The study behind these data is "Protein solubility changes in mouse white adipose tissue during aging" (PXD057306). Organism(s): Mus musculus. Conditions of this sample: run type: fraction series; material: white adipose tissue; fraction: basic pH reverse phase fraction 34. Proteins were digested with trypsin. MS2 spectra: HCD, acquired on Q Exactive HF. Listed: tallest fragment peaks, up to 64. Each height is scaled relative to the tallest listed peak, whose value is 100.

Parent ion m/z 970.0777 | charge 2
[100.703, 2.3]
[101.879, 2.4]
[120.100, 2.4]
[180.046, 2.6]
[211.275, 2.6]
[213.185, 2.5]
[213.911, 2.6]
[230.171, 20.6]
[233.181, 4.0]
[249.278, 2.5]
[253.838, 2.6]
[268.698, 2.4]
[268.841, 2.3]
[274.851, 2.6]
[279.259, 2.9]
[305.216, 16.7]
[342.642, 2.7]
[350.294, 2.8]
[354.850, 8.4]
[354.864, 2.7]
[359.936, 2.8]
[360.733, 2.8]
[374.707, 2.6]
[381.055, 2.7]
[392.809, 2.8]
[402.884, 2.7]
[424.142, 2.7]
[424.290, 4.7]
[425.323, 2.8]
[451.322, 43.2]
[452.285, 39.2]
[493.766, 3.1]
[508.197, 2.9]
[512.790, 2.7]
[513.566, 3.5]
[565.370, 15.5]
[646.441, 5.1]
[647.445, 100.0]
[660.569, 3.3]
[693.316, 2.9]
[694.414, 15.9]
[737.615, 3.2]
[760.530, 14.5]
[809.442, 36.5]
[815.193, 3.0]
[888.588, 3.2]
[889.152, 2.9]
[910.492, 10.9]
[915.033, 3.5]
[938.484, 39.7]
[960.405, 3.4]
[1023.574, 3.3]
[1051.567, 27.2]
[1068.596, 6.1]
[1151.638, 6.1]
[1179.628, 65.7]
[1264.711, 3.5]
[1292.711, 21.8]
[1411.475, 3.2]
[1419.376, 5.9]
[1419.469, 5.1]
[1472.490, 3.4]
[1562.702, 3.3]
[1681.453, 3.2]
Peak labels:
| m/z | ion |
|---|---|
| 305.22 | cleaved tag |
| 424.29 | a1+ |
| 451.32 | y1+ |
| 452.29 | b1+ |
| 565.37 | b2+ |
| 647.45 | y3+ |
| 694.41 | b3+ |
| 760.53 | y4+ |
| 809.44 | b4+ |
| 888.59 | y5+ |
| 910.49 | a5+ |
| 938.48 | b5+ |
| 1023.57 | a6+ |
| 1051.57 | b6+ |
| 1151.64 | a7+ |
| 1179.63 | b7+ |
| 1264.71 | a8+ |
| 1292.71 | b8+ |
Proposed sequence: [+304.2071]-FIEDELQIPVK[+304.2071]
Estimated confidence: high, 99%
Alternatives: none close
PTMs: a TMTpro tag on the N-terminus and a TMTpro tag on K11; Elemental formula: C78[13C]14H149N15[15N]4O25; Monoisotopic mass: 1938.1323 Da; Precursor mass error: +4.4 ppm; Source protein: Adenylosuccinate synthetase isozyme 2 (Adss2, P46664); Organism: Mus musculus; Neutral mass: 1938.141 Da; Stretches of unproven order: P9-V10